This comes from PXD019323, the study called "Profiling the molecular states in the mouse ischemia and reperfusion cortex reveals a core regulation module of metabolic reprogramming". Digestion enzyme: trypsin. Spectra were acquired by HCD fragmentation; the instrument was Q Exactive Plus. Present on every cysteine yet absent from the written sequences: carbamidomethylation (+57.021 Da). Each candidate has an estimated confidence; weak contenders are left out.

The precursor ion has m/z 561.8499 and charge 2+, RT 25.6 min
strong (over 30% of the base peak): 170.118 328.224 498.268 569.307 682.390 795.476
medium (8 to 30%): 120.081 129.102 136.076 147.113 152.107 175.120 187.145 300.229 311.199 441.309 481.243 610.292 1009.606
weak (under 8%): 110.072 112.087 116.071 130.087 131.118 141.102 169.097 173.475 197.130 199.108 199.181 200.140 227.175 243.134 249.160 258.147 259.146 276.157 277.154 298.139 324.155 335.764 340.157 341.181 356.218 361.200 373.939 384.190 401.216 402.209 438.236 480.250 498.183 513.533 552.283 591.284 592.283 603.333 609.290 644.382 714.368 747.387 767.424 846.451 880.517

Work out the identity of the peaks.
y1 at 175.120, y3 at 401.216, y4 at 498.268, y5 at 569.307, y6 at 682.390, y7 at 795.476, y8 at 1009.606, b2 at 328.224, b3 at 441.309, y3-NH3 at 384.190, y4-NH3 at 481.243, y5-NH3 at 552.283, b2-NH3 at 311.199, a2 at 300.229, internal AP-CO at 141.102, internal AP at 169.097, internal II-CO at 199.181, internal II at 227.175, internal PPE at 324.155, Imm-R-NH3 at 112.087

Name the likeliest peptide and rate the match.
IK[+86.0368]IIAPPER 90%

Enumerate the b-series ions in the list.
b2 and b3.

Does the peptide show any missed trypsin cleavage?
It has none.

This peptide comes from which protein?
Actin, cytoplasmic 2 (Actg1, P63260), residues 327 to 335 (not unique: other genes encoding it, 6).